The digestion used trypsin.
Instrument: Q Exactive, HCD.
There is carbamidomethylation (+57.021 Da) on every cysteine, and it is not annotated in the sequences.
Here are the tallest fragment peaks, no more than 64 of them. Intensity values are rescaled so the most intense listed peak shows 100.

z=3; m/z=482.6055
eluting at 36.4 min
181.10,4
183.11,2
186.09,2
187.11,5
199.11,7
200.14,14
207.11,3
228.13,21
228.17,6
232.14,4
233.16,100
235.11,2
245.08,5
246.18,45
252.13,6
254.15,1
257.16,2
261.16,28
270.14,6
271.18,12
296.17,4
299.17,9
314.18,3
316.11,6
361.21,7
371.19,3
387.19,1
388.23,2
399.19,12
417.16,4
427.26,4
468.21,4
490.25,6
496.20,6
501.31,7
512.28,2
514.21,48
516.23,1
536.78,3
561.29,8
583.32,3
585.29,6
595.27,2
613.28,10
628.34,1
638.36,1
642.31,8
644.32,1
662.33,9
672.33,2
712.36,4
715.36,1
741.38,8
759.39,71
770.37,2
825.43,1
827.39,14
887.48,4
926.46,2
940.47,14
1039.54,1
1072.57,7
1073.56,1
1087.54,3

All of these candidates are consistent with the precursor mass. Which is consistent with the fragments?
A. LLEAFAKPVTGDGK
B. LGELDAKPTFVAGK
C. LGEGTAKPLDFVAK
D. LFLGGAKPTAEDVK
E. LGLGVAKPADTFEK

Option: D; peptide: LFLGGAKPTAEDVK. Compare the matched b and y ions: 0 for A, 4 for B, 1 for C, 9 for D and 1 for E.

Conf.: confident
Matched peaks: 233.16 a2 | 759.39 y7 | 514.21 PTAED internal | 246.18 y2 | 261.16 b2 | 228.13 LGG internal | 200.14 AK internal | 399.19 PTAE internal | 613.28 PTAEDV internal | 662.33 y6 | 299.17 LGGA internal | 561.29 y5 | 741.38 y7-H2O | 199.11 PT internal | 361.21 y3 | 270.14 PTA internal | 490.25 y4 | 228.17 y2-H2O | 316.11 AED internal | 252.13 PTA-H2O internal | 245.08 ED internal | 887.48 y8 | 417.16 TAED internal | 181.10 PT-H2O internal | 314.18 GGAK internal | 536.78 y11(2+) | 371.19 y7-H2O(2+) | 257.16 GAK internal | 186.09 GGA internal | 644.32 y6-H2O